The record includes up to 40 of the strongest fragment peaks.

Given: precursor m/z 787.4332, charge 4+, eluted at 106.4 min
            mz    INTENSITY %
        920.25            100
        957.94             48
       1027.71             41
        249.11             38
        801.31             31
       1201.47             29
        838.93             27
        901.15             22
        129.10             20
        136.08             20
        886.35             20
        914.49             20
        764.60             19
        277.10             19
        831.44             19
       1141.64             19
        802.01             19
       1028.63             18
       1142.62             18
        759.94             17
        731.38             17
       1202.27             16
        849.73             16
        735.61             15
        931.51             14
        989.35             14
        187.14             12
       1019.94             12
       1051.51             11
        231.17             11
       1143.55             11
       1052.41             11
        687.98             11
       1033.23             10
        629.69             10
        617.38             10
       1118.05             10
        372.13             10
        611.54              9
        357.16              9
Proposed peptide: EFLGGEIPLHQLDDLTKVNPVTLETVLR (90%)
Monoisotopic mass: 3145.7023 Da | Protein: Unconventional myosin-XIX (Myo19, Q5SV80) | Residues: 26-53 | Organism: Mus musculus | Residues whose order the peaks leave open: E1-F2, G5-I7, P8-L9, H10-Q11, L12-D13, D14-L15, T16-V18, N19-V21, T22-L23, E24-R28
Explained peaks: y25^3+ at 920.25, y26^3+ at 957.94, y9 or y18^2+ at 1027.71, a2 at 249.11, y21^3+ at 801.31, y21^2+ at 1201.47, y24^3+ at 901.15, b2 at 277.10, y7 at 831.44, y10 at 1141.64, y19^3+ at 731.38, y15^2+ at 849.73, y13^2+ at 735.61, b19-H2O^2+ at 1051.51, y5 at 617.38, b3-H2O at 372.13, b11^2+ at 611.54

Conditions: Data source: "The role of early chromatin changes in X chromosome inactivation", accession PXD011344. The sample is from Mus musculus. Sample details: strain: TX1072 female embryonic stem cell line or derived clone; material: embryonic stem cell nuclear extract; extract: anti-FLAG immunoprecipitation, on-bead digest. Proteins were cut into peptides with trypsin. Spectra from Orbitrap Fusion, fragmentation method HCD. Fragment m/z values are accurate only to about 0.5.